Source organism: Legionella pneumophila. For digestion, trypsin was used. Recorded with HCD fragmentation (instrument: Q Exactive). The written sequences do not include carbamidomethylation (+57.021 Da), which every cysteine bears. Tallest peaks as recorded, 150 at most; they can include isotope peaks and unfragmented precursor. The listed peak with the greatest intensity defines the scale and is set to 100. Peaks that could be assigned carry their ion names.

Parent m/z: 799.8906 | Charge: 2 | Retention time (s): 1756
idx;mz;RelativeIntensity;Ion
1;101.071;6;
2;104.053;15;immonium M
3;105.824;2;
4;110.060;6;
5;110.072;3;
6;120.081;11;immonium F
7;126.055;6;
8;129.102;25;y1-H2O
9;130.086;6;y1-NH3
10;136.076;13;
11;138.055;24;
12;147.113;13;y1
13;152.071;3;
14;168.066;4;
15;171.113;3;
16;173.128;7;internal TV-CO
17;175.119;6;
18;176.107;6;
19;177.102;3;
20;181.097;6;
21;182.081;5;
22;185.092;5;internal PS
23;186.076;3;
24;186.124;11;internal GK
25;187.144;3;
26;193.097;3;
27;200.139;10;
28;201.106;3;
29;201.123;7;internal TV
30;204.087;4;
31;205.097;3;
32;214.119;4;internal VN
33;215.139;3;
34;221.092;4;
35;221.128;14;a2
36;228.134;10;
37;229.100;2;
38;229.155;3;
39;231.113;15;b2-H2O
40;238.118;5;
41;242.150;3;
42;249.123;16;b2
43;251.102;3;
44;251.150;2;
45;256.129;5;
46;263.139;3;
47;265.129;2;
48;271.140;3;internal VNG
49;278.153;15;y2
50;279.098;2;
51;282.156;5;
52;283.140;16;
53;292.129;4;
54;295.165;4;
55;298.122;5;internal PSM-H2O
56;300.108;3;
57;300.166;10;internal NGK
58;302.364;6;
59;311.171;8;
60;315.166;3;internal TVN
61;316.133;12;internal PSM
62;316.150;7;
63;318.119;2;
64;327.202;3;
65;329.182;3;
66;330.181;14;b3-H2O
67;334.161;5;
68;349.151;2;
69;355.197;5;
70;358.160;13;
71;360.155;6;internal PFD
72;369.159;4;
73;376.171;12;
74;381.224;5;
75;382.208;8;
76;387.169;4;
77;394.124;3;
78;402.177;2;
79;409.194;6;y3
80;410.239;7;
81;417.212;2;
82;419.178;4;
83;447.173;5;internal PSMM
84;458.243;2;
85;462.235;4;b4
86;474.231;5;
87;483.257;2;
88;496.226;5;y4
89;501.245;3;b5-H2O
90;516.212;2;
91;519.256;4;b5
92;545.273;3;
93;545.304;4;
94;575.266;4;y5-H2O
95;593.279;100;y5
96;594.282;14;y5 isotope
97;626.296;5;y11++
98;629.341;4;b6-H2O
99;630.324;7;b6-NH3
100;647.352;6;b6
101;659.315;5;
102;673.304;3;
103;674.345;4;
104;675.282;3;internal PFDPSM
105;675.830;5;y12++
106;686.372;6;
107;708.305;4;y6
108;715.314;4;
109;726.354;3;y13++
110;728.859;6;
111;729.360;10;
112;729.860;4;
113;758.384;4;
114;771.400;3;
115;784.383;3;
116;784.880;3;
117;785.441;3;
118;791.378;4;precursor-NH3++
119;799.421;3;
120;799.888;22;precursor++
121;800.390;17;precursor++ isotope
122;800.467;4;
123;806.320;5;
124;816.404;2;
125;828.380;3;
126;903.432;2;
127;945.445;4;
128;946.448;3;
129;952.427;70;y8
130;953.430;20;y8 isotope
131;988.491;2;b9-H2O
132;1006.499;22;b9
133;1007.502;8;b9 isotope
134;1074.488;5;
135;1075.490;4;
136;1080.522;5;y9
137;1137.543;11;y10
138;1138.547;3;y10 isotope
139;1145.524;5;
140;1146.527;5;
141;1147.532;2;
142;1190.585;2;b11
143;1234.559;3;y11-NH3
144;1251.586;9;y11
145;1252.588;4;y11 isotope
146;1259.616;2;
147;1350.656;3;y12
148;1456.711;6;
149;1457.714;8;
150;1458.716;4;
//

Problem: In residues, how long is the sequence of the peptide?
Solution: Number of residues: 14.

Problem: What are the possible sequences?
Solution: FTVNGKPFDPSMMK [firm]

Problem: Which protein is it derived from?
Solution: DUF945 domain-containing protein (JBK99_07375, A0A4V4P5E0), residues 479 to 492 (shared; other genes: 5).

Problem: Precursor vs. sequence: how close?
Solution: The computed m/z is 799.8889; the error is therefore +2.1 ppm.

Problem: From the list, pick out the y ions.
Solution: y1, y2, y3, y4, y5, y6, y8, y9, y10, y11, y12 and y13.